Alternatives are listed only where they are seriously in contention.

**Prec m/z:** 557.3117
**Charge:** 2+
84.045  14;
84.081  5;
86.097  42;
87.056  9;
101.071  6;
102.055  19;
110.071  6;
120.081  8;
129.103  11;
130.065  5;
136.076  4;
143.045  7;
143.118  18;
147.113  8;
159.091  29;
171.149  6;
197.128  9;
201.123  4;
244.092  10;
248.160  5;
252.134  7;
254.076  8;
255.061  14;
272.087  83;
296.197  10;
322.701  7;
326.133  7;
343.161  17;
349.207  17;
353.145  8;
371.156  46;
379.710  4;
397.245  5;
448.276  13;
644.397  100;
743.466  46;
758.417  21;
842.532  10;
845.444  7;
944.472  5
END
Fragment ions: 147.113 y1 +K | 248.160 y2 +T | 349.207 y3 +T | 448.276 y4 +V | 644.397 y6 +PV | 322.701 y6(2+) | 743.466 y7 +V | 842.532 y8 +V | 143.045 b1 +[Formyl]-N | 272.087 b2 +E | 371.156 b3 +V | 129.103 y1-18 | 254.076 b2-18 | 255.061 b2-17 | 353.145 b3-18 | 244.092 a2 | 343.161 a3 | 197.128 internal VP | 201.123 internal VT | 296.197 internal VVP | 397.245 internal PVVT | 84.045 imm E-18 | 84.081 imm K-17 | 87.056 imm N | 102.055 imm E
Candidates, best first:
1. [Formyl]-NEVVPVVTTK (fair)

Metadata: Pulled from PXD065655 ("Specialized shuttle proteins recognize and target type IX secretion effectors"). organism=Flavobacterium johnsoniae. Sample details: strain: CJ1827 (streptomycin-resistant derivative of ATCC 17061); material: cell lysate; medium: Casitone Yeast Extract (CYE); extract: anti-GFP co-immunoprecipitation after DSSO cross-linking. The peptides come from proteins digested with trypsin. Which instrument? Q Exactive Plus. Where isotope peaks gave a fragment's charge, it was converted to its singly charged m/z.